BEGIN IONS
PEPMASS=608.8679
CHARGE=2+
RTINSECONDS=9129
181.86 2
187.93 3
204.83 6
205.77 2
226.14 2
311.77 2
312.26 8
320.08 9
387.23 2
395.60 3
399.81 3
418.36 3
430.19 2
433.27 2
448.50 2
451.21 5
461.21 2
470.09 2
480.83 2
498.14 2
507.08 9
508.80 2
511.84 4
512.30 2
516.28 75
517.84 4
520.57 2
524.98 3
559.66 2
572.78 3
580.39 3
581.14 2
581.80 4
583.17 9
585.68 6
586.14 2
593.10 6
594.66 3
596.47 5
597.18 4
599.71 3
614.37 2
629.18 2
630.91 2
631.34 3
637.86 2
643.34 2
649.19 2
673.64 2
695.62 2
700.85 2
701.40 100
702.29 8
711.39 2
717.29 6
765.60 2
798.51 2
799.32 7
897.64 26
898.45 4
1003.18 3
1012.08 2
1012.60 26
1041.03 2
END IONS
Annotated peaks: 320.08 y2 +DW, 516.28 y4 +PV, 799.32 y7 +LGL, 418.36 b1 +[TMTpro]-L, 701.40 b4 +LGL, 798.51 b5 +P, 897.64 b6 +V, 1012.60 b7 +D, 702.29 b4 isotope, 898.45 b6 isotope
Possible peptides:
  [TMTpro]-LLGLPVDW [confident]
Monoisotopic mass: 1215.7188 Da; Error: +2.0 ppm; Backbone bonds with an ion: 5 of 7; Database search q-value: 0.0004; Neutral mass: 1215.721 Da; Order not shown by the fragments: L2-L4

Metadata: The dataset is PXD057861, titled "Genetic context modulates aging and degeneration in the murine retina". Sampled organism(s): Mus musculus. The proteins had been digested by trypsin. Setup: Orbitrap Eclipse, CID. Fragment m/z values are accurate only to about 0.5.